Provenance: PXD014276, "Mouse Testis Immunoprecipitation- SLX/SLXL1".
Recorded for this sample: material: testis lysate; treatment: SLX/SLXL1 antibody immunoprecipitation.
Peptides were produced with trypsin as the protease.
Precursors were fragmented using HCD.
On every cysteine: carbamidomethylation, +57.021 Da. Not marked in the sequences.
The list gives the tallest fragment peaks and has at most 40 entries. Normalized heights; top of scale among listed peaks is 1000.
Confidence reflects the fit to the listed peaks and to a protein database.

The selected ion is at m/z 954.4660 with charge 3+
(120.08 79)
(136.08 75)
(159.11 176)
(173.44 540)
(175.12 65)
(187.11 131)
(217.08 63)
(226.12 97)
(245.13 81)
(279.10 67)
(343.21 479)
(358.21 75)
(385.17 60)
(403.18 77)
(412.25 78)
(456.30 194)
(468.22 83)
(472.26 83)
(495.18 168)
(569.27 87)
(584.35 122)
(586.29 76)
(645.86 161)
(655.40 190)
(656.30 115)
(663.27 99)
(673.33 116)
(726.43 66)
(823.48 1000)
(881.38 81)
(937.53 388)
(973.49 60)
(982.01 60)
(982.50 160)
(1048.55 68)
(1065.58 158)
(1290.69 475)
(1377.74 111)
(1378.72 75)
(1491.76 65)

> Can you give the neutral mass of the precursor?
2860.376 Da. Working: subtract the proton mass 1.00728 from the m/z, then multiply by 3.

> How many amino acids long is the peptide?
The peptide has 26 residues.

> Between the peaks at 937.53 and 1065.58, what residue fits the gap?
Subtraction gives 128.05, which matches the residue mass of glutamine (Q) (128.06).

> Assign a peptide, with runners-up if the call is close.
SVTDYDFAPFLNNSPQQNPAAQLPAR
Assignment confidence: confident

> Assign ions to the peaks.
y1 = 175.12 | y3 = 343.21 | y4 = 456.30 | y5 = 584.35 | y7 = 726.43 | y8 = 823.48 | y8++ = 412.25 | y9 = 937.53 | y10 = 1065.58 | y12 = 1290.69 | y12++ = 645.86 | y13 = 1377.74 | y14 = 1491.76 | y18++ = 982.01 | b2 = 187.11 | b4 = 403.18 | y10-NH3 = 1048.55 | y18-NH3++ = 973.49 | b4-H2O = 385.17 | b6-H2O = 663.27 | b8-H2O = 881.38 | a2 = 159.11 | internal TD = 217.08 | internal PQ = 226.12 | internal PF = 245.13 | internal DY = 279.10 | internal PFL = 358.21 | internal PQQN = 468.22 | internal PFLN = 472.26 | internal TDYD = 495.18 | internal PFLNNS = 673.33 | imm F = 120.08 | imm Y = 136.08

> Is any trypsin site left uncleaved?
Missed sites: 0.

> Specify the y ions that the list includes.
y1, y3, y4, y5, y7, y8, y9, y10, y12, y13, y14 and y18.

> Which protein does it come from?
Unconventional myosin-VI (Myo6, Q64331), residues 1110 to 1135.